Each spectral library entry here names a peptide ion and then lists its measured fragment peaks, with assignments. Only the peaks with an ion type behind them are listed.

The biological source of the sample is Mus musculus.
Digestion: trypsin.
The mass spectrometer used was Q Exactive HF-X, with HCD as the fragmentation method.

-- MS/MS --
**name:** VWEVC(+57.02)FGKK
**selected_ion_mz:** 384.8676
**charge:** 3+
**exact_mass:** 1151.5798
102.06		11 <imm(E)>
120.08		59 <imm(F)>
129.10		100 <y1-H2O>
130.09		26 <y1-NH3>
133.04		12 <imm(C(cam))>
147.11		37 <y1>
159.09		30 <imm(W)>
258.16		13 <a2>
320.17		19 <y5(2+)>
332.23		10 <y3>
425.22		14 <y7-H2O(2+)>
479.30		13 <y4>
639.33		22 <y5>
738.40		15 <y6>
867.44		12 <y7>
Estimated probability: 0.99